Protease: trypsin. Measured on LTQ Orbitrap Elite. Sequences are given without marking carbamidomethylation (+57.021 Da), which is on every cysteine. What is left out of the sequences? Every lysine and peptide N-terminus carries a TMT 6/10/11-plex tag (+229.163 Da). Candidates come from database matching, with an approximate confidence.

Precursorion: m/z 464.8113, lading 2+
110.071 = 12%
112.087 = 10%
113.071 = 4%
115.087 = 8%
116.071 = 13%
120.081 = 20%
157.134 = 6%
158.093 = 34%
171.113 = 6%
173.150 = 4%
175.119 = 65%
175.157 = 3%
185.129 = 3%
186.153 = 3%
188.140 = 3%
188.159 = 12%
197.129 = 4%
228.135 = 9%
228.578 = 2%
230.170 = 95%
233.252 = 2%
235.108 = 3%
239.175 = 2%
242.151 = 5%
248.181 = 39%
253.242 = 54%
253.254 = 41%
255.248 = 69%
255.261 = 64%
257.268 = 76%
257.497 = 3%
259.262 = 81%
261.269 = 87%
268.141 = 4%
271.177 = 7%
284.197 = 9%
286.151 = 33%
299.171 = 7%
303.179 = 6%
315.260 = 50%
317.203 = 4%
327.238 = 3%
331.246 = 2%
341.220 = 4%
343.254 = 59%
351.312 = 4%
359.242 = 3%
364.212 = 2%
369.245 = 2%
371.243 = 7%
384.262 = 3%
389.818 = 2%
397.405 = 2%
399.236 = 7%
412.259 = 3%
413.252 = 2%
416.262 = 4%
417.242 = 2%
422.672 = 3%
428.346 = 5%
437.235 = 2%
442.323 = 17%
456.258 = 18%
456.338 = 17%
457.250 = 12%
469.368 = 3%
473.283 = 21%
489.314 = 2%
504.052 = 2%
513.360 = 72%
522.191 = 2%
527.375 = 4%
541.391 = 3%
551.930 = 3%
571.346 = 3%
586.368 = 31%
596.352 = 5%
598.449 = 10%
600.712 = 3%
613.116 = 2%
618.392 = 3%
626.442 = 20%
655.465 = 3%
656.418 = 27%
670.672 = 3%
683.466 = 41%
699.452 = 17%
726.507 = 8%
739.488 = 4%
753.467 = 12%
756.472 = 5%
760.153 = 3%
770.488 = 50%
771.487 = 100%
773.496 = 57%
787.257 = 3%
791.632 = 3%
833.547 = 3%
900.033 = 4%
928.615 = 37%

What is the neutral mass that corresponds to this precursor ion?
The value is 927.608 Da, the product of (m/z − 1.00728) and 2.

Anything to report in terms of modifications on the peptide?
No, none to report.

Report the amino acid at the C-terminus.
R, arginine.

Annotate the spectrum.
y(1) = 175.119 | y(3) = 303.179 | y(4) = 416.262 | y(5) = 473.283 | y(6) = 586.368 | b(1) = 343.254 | b(2) = 456.338 | b(3) = 513.360 | b(4) = 626.442 | b(5) = 683.466 | y(1)-NH3 = 158.093 | y(3)-NH3 = 286.151 | y(4)-NH3 = 399.236 | y(5)-NH3 = 456.258 | a(1) = 315.260 | a(2) = 428.346 | a(4) = 598.449 | precursor = 928.615 | int(GLG) = 228.135 | int(LGA) = 242.151 | int(IGL) = 284.197 | int(GLGA) = 299.171 | int(IGLG) = 341.220 | imm(R-NH3) = 112.087 | cleaved tag = 230.170

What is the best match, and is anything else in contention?
LIGLGAR
Confidence in the match: 0.99

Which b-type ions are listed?
b1, b2, b3, b4 and b5.

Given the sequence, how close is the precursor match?
The error is +1.3 ppm, given a calculated m/z of 464.8107.

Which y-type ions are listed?
y1, y3, y4, y5 and y6.

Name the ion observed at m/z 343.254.
You are looking at b(1) at m/z 343.254, which corresponds to the first residue (L), charge 1+.